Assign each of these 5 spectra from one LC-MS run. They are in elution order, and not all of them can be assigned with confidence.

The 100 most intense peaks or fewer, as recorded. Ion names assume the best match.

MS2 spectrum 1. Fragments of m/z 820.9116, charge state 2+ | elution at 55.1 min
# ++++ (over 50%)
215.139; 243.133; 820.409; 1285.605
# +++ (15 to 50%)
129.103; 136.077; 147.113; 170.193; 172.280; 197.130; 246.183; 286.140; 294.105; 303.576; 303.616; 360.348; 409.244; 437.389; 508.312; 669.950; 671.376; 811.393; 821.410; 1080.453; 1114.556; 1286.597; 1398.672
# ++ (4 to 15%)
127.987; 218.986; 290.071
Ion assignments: 147.113 [y1]; 246.183 [y2]; 409.244 [y3]; 508.312 [y4]; 671.376 [y5]; 1285.605 [y11]; 243.133 [b2]; 129.103 [y1-H2O]; 215.139 [a2]; 286.140 [int(IGN(+0.98))]; 136.077 [imm. Y]; 1286.597 [y11 isotope]
Proposed sequence: EIIGN(+0.98)GEQQYVYVK (confidence 35%); or EIIGNGEQQ(+0.98)YVYVK (confidence 30%); or EIIGNGEQ(+0.98)QYVYVK (confidence 30%)
The peaks do not settle the modification site.
Source protein: Endoribonuclease LACTB2 (LACTB2, Q1LZ83)

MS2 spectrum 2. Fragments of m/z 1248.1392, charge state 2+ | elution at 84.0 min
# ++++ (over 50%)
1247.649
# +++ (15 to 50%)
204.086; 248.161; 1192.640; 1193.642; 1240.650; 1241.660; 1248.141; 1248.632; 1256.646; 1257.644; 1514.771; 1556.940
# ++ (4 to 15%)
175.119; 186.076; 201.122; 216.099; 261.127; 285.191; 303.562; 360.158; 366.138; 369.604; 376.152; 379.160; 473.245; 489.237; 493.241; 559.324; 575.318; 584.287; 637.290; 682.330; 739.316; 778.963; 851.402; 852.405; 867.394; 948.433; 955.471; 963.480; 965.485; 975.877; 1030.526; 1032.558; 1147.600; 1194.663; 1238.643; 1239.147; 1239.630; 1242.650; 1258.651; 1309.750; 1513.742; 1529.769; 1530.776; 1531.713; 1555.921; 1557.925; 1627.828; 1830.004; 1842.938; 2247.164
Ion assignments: 559.324 [y5]; 1030.526 [y9]; 1240.650 [y11]; 261.127 [b2]; 376.152 [b3]; 489.237 [b4]; 867.394 [b7]; 1241.660 [y11 isotope]
Proposed sequence: M(+15.99)LDLYSQISSVPIGYNHPALMK isolated at M+2 (confidence 65%); or MLDLYSQISSVPIGYNHPALM(+15.99)K isolated at M+2 (confidence 10%); or MLDLYSQISSVP(+15.99)IGYNHPALMK isolated at M+2 (confidence 5%)
The peaks do not settle the modification site.

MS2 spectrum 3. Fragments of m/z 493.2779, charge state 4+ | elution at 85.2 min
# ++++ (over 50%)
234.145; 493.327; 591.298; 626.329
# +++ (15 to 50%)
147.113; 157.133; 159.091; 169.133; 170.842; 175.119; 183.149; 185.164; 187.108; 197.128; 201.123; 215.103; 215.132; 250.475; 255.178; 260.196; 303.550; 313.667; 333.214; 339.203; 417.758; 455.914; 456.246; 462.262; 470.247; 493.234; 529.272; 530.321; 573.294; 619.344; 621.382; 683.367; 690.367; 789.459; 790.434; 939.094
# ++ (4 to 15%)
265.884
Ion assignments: 147.113 [y1]; 234.145 [y2]; 333.214 [y3]; 591.298 [y5]; 690.367 [y6]; 215.103 [b2]; 573.294 [y5-H2O]; 187.108 [a2]; 339.203 [int(PLQ)]
Proposed sequence: VDVKEEKPLQLVEEVSK isolated at M+1 (confidence 90%)
Monoisotopic mass: 1968.0779 Da
Bonds covered: 6 of 16
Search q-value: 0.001
Source protein: Protein 4.1 (EPB41L2, A0A3Q1LWK1)

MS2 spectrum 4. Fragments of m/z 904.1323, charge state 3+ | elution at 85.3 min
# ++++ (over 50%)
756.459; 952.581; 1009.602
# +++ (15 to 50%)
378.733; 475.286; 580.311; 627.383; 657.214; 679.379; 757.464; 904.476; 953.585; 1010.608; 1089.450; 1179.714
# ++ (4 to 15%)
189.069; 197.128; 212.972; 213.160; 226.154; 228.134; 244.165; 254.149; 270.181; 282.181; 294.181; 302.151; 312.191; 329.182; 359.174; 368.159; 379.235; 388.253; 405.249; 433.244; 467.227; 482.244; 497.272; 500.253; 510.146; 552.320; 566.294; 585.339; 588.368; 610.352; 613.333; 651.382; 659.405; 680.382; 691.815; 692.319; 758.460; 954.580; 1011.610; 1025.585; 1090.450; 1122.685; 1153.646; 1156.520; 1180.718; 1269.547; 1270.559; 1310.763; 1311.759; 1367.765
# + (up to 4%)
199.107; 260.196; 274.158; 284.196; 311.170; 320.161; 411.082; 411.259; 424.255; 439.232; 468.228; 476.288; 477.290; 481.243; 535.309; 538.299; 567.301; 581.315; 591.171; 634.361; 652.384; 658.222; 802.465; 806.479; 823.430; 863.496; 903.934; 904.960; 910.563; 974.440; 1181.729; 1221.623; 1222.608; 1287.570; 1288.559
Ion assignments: 260.196 [y2]; 388.253 [y4]; 475.286 [y5]; 588.368 [y6]; 659.405 [y7]; 756.459 [y8]; 378.733 [y8(2+)]; 952.581 [y10]; 1009.602 [y11]; 1122.685 [y12]; 1179.714 [y13]; 213.160 [b2]; 270.181 [b3]; 433.244 [b4]; 580.311 [b5]; 679.379 [b6]; 823.430 [b8]; 1089.450 [b10]; 802.465 [y17-H2O(2+)]; 1269.547 [b12-H2O]; 405.249 [a4]; 552.320 [a5]; 651.382 [a6]; 189.069 [int(MG)]; 197.128 [int(PV)]; 199.107 [int(PT)]; 228.134 [int(GIG)]; 254.149 [int(GPV)]; 282.181 [int(PAI)]; 294.181 [int(PVP)]; 302.151 [int(IMG)]; 312.191 [int(PTI)]; 320.161 [int(VGY)]; 329.182 [int(AISG)]; 359.174 [int(MGIG)]; 368.159 [int(GYF)]; 411.082 [int(SGC(+47.98)D)]; 467.227 [int(VGYF)]; 497.272 [int(PAISGA)]; 500.253 [int(PTIMG)]; 613.333 [int(PTIMGI)]; 379.235 [y8(2+) isotope]; 468.228 [int(VGYF) isotope]; 476.288 [y5 isotope]; 581.315 [b5 isotope]; 652.384 [a6 isotope]; 680.382 [b6 isotope]; 757.464 [y8 isotope]; 758.460 [y8 2nd isotope]; 953.585 [y10 isotope]; 954.580 [y10 2nd isotope]; 1010.608 [y11 isotope]; 1011.610 [y11 2nd isotope]; 1090.450 [b10 isotope]; 1180.718 [y13 isotope]; 1181.729 [y13 2nd isotope]; 1270.559 [b12-H2O isotope]
Proposed sequence: IVGYFVSGC(+47.98)DPTIMGIGPVPAISGALK (confidence 90%)
Monoisotopic mass: 2709.3758 Da
Bonds covered: 17 of 26
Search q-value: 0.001
Source protein: 3-ketoacyl-CoA thiolase, mitochondrial (ACAA2, Q3T0R7)

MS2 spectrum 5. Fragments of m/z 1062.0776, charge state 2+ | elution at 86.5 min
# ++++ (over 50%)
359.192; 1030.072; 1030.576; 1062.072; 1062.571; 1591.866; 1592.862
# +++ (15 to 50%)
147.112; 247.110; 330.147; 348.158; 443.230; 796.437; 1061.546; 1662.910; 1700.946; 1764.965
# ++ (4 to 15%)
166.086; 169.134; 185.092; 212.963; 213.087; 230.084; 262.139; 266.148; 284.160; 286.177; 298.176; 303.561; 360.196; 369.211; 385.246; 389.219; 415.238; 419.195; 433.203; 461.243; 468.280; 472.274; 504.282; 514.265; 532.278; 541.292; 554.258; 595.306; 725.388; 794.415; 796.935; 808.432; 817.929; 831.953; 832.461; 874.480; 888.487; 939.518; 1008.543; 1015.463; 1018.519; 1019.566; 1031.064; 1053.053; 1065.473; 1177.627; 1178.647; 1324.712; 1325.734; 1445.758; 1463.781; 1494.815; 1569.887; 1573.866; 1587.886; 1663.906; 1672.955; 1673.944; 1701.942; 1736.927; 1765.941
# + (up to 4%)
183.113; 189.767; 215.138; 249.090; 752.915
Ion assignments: none made
Proposed sequence: unassigned

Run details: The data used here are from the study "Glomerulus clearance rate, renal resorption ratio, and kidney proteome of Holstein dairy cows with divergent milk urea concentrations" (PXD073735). The specimen is from Bos taurus. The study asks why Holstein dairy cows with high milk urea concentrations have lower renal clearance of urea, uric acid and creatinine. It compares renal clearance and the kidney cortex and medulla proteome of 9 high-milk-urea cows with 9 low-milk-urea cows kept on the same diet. Experimental condition: strain: German Holstein; material: kidney cortex and medulla; medium: total mixed ration, 15% crude protein. Peptides were produced with trypsin as the protease. Data were collected on Q Exactive HF.